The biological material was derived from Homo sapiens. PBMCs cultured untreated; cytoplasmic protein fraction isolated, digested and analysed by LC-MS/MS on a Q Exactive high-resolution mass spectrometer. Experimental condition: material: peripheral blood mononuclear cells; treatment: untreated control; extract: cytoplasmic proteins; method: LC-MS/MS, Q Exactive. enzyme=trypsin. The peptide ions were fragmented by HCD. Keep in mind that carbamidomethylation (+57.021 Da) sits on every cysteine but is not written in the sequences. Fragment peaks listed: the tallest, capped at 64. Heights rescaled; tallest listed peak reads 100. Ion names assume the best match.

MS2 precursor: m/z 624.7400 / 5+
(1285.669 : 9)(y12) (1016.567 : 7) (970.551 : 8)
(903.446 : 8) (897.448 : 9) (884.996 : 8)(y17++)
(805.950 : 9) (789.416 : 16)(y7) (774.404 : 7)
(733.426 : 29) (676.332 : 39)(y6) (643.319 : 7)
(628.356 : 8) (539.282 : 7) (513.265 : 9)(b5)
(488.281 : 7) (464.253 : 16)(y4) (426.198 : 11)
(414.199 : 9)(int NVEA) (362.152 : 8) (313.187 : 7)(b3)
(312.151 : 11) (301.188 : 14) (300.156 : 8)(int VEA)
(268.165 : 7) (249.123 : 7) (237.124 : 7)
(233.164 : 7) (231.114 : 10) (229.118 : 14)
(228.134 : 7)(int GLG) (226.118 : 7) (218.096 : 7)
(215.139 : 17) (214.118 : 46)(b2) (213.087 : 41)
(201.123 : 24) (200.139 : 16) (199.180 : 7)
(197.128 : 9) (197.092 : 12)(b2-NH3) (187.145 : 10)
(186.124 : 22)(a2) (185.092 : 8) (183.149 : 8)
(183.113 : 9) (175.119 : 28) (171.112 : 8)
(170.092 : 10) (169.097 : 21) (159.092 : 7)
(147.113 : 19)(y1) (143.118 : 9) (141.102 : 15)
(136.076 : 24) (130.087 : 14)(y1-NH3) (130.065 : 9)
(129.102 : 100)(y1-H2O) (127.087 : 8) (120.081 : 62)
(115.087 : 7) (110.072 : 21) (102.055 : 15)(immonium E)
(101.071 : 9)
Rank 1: VNVEAPDVN[Deamidated]LEGLGGKLKGPDVKLPDMSVK, probability 75%; or VNVEAPDVNLEGLGGKLKGPDVKLPDMSVK isolated at M+1, probability 15%
The extra dalton could be deamidation or an isotope peak.
From protein: Neuroblast differentiation-associated protein AHNAK (AHNAK, Q09666) | Protein positions: 664-693 | Measured neutral mass: 3118.664 Da